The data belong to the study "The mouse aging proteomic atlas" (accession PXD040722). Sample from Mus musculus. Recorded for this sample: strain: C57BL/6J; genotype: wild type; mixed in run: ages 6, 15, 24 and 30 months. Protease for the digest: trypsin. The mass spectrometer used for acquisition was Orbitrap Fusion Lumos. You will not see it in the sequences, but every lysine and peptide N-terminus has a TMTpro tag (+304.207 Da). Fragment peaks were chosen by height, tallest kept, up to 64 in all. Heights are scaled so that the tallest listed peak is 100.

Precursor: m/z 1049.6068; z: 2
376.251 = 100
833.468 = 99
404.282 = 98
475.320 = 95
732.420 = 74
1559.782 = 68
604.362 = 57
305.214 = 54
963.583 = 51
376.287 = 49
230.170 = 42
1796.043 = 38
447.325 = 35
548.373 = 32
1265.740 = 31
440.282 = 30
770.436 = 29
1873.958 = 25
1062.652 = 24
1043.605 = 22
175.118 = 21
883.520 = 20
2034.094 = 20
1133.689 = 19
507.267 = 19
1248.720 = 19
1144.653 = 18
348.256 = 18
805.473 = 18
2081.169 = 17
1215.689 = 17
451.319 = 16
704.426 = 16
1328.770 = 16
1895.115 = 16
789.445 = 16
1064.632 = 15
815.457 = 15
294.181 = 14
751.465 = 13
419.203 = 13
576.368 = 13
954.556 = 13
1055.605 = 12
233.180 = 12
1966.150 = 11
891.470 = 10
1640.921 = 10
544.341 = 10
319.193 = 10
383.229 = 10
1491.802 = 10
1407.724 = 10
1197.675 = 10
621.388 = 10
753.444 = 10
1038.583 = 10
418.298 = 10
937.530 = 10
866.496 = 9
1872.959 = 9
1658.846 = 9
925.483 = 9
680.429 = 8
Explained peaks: 451.319 y1 +K | 770.436 y3 +M[Dioxidation]R | 883.520 y4 +I | 954.556 y5 +A | 376.251 b1 +A | 1144.653 b8 | 1215.689 b9 +A | 1328.770 b10 +I | 1491.802 b11 +M[Dioxidation] | 866.496 y4-NH3 | 937.530 y5-NH3 | 753.444 y10-NH3++ | 1197.675 b9-H2O | 815.457 b12-H2O++ | 348.256 a1 | 305.214 intact tag
Shortlist:
1) AEALRQGNAIM[Dioxidation]RK: probable
PTMs: dioxidation on M11; Mass error: +0.8 ppm; Share of listed intensity explained: 22%; Protein's organism: Mus musculus; Precursor neutral mass: 2097.199 Da; Order not fixed by the main ion series: E2-N8